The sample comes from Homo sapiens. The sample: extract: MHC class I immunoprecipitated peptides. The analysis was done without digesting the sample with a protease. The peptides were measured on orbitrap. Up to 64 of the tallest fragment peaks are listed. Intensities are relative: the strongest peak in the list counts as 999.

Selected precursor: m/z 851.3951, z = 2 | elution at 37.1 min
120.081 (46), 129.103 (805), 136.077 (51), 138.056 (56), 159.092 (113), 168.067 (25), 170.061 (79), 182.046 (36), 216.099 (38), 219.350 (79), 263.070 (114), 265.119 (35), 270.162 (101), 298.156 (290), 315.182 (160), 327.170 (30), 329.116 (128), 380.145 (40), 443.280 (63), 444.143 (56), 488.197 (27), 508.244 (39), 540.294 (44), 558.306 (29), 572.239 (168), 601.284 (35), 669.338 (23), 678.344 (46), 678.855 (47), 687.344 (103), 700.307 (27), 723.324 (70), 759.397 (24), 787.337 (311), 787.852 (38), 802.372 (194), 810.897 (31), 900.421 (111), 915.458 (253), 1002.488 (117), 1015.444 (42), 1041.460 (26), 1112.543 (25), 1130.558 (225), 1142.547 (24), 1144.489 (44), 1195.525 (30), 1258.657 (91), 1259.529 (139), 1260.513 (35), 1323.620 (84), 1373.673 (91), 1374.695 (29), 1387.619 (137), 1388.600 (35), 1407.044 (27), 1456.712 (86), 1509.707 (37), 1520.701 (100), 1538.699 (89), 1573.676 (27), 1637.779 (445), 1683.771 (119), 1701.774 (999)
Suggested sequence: KWKDEDISQKDM[Oxidation]Y (confidence 99%)
PTMs: oxidation on M12; Theoretical neutral mass: 1700.7716 Da; Error: +2.4 ppm; Bond coverage: 12 of 12; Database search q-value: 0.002; From protein: Holocytochrome c-type synthase (HCCS, P53701); Protein positions: 136-148; Species: Homo sapiens; Precursor neutral mass: 1700.776 Da; Order not fixed by the main ion series: none
Annotated peaks: 136.077 = imm(Y), 159.092 = imm(W), 216.099 = internal SQ, 263.070 = internal DM[Oxidation], 265.119 = y2-CH4SO, 298.156 = b2-NH3, 315.182 = b2, 329.116 = y2, 380.145 = y3-CH4SO, 443.280 = b3, 444.143 = y3, 488.197 = internal KDED, 508.244 = y4-CH4SO, 540.294 = b4-H2O, 558.306 = b4, 572.239 = y4, 669.338 = b5-H2O, 678.344 = b11-H2O(2+), 687.344 = b5, 700.307 = y5, 787.337 = y6, 802.372 = b6, 900.421 = y7, 915.458 = b7, 1002.488 = b8, 1015.444 = y8, 1112.543 = b9-H2O, 1130.558 = b9, 1144.489 = y9, 1258.657 = b10, 1259.529 = y10, 1373.673 = b11, 1387.619 = y11, 1456.712 = b12-CH4SO, 1520.701 = b12, 1573.676 = y12, 1701.774 = parent